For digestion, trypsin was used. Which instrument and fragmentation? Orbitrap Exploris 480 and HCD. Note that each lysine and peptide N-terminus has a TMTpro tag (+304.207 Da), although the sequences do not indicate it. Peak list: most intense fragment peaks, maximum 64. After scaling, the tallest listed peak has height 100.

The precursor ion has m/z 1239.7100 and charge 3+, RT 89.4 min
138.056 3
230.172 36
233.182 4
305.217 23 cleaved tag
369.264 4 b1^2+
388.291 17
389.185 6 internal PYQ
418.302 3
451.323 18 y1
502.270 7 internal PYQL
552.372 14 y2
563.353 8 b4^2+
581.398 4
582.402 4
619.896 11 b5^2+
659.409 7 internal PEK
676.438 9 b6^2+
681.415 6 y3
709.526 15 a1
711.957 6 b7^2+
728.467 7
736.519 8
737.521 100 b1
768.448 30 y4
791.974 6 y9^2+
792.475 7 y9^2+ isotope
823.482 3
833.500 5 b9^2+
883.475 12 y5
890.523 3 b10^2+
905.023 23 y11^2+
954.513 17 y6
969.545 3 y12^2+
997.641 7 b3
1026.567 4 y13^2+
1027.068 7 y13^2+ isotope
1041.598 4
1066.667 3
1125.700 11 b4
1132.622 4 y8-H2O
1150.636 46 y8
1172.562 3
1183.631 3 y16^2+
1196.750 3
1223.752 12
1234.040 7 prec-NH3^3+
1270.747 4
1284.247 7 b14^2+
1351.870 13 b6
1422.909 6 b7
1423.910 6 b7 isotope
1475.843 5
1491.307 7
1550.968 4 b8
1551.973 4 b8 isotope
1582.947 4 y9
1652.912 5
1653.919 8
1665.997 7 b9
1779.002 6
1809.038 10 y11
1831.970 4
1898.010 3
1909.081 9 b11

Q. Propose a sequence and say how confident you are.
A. KPYQLIAQDNEPEKPVADSETK
Posterior probability: 0.99

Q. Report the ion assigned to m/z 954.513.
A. The ion observed at m/z 954.513 is y6. It represents the last 6 residues (ADSETK), charge 1+.

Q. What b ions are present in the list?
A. b1, b3, b4, b5, b6, b7, b8, b9, b10, b11 and b14.

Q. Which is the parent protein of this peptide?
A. Excitatory amino acid transporter 1 (Slc1a3, P56564), residues 521 to 542.